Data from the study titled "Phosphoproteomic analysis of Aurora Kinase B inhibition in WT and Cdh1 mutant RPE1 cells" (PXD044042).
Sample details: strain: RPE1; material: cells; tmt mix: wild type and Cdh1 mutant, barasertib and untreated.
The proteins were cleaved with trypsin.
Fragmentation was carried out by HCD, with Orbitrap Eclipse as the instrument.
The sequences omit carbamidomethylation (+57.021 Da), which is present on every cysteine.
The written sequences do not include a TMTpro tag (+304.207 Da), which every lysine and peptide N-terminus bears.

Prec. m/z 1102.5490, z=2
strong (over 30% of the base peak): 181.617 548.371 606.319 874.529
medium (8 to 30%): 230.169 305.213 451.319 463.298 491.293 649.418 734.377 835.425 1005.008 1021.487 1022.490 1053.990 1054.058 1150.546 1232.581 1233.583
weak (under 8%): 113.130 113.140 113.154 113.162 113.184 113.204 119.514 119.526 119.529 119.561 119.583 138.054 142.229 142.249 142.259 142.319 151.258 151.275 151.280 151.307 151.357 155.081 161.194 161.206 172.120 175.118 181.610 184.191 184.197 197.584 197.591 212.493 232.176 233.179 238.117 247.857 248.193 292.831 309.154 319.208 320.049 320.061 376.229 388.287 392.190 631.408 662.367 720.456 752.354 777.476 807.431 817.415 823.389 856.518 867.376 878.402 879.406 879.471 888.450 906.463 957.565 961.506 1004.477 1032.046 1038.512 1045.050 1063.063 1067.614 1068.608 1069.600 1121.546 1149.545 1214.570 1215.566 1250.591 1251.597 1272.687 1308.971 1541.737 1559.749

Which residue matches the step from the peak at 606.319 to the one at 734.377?
The gap is 128.058, which matches glutamine (Q), residue mass 128.059.

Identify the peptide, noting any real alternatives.
WDQTADQT(ph)PGATPK
ID confidence: 0.99

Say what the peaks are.
PG internal (155.081) | whole tag (305.213) | y1 (451.319) | a1 (463.298) | b1 (491.293) | y2 (548.371) | b2 (606.319) | y3-18 (631.408) | y3 (649.418) | y4 (720.456) | b3 (734.377) | y5 (777.476) | a4 (807.431) | b4-18 (817.415) | b4 (835.425) | y6-18 (856.518) | y6 (874.529) | b5-18 (888.450) | b5 (906.463) | y7-98 (957.565) | b6 (1021.487) | b6 isotope (1022.490) | y7-17 (1038.512) | a7 (1121.546) | b7 (1149.545) | b7 isotope (1150.546) | b8-98 (1232.581) | b8-98 isotope (1233.583)

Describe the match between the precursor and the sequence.
m/z (calc) = 1102.5477; error = +1.2 ppm.

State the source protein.
Splicing factor 3B subunit 1 (SF3B1, O75533), residues 200 to 213.

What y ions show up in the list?
y1, y2, y3, y4, y5 and y6.